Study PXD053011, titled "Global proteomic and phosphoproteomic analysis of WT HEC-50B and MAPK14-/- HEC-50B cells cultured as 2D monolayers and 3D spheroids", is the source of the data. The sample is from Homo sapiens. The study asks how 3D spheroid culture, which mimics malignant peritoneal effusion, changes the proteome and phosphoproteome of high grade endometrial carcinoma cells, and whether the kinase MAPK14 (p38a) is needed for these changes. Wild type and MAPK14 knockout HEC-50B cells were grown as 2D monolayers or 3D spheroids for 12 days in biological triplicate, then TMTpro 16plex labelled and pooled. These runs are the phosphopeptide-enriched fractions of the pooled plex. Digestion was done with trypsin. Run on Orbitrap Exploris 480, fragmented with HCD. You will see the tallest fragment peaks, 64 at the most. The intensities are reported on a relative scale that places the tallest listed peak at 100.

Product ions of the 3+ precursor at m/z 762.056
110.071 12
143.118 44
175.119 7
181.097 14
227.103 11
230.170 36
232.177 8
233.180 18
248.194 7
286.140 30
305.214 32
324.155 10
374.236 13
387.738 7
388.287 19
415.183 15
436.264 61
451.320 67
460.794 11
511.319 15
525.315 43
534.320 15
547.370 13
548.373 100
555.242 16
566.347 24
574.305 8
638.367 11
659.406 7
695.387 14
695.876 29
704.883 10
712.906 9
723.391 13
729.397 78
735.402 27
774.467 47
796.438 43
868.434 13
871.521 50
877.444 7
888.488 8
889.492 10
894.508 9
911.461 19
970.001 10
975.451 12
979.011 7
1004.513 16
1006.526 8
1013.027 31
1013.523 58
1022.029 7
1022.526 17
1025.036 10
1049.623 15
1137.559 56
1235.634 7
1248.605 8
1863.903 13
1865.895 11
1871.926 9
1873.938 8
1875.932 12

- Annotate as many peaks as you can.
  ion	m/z
y1 +K(+304.21)	451.32
y2 +D	566.35
y3 +E	695.39
y4 +T	796.44
y5 +D	911.46
y7 +PE	1137.56
b4++	574.31
b3-H3PO4++	460.79
b4-H3PO4	1049.62
b4-H3PO4++	525.32
b6-H3PO4++	638.37
b7-H3PO4++	695.88
b10-H3PO4++	868.43
precursor-H3PO4+++	729.40
whole tag	305.21

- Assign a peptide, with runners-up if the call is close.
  {"(+304.21)-S(+79.97)K(+304.21)NEPEDTEDK(+304.21)": "99%"}

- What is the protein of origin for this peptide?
  MYND-type zinc finger-containing chromatin reader ZMYND8 (ZMYND8, Q9ULU4), residues 610 to 620.

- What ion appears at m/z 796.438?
  Assignment for m/z 796.438: y4, i.e. the last 4 residues (TEDK), charge 1+.